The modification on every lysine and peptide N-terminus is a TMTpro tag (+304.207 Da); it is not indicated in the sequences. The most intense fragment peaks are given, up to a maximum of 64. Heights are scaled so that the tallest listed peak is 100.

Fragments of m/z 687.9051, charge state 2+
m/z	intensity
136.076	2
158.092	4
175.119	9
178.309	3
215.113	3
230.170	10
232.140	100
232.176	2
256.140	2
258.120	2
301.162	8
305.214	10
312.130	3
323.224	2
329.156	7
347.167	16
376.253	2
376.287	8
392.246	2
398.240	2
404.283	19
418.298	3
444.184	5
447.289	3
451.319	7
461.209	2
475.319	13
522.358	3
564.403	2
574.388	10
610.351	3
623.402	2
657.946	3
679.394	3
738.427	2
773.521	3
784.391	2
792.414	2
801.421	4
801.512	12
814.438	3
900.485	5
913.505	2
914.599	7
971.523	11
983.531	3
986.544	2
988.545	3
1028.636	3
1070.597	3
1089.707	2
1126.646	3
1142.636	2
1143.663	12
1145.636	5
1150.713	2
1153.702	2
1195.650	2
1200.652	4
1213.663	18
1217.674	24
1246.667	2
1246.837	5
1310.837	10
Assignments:
175.119,y1 +R
232.140,y2 +G
347.167,y3 +N(+0.98)
461.209,y4 +N
801.421,y7 +NIL
900.485,y8 +V
971.523,y9 +A
404.283,b1 +V
475.319,b2 +A
574.388,b3 +V
801.512,b5 +NI
914.599,b6 +L
1028.636,b7 +N
1143.663,b8 +N(+0.98)
158.092,y1-17
215.113,y2-17
329.156,y3-18
444.184,y4-17
784.391,y7-17
1126.646,b8-17
376.287,a1
773.521,a5
679.394,precursor-17(2+)
398.240,internal AVNI
305.214,whole tag
Putative peptide: VAVNILNN(+0.98)GR
Probability correct: 0.99
Modified residues: deamidation on N8
Elemental formula: C53[13C]7H104N16[15N]2O18
Precursor mass error: +0.4 ppm
Bond coverage: 8 of 9
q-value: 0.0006
Species: Mus musculus

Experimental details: The analysed material came from Mus musculus. Digested with trypsin. Note that the instrument was Orbitrap Fusion Lumos.